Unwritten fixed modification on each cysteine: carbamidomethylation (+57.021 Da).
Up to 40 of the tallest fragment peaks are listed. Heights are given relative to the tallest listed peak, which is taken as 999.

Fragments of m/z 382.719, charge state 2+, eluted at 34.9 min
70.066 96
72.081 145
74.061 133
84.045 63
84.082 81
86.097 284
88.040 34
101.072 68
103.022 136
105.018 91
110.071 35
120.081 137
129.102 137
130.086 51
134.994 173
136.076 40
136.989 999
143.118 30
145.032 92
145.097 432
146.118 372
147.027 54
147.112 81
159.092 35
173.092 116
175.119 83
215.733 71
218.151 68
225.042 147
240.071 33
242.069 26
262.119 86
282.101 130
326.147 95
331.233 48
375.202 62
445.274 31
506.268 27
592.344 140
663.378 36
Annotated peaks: a1 74.061, immonium K-NH3 84.082, immonium L/I 86.097, immonium F 120.081, y1-H2O 129.102, y1-NH3 130.086, a2 145.097, y1 147.112, b2 173.092, y2 218.151, y3 331.233, int(FNL) 375.202, y4 445.274, y5 592.344, y6 663.378
Peptide candidates:
1) TAFNLAK (99%)
Mods: none
Formula: C35H57N9O10
Theoretical neutral mass: 763.4228 Da
Intensity explained: 37%
Cleavages seen: 6 of 6
Precursor neutral mass: 763.423 Da

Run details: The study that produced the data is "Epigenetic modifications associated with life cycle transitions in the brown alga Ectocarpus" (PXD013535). Sampled organism(s): Ectocarpus siliculosus. Experimental condition: strain: Ec32; material: histones from isolated nuclei; extract: acid-extracted histones, SDS-PAGE gel band, protease digest. The protease used was trypsin. Acquisition: HCD on Q Exactive HF-X.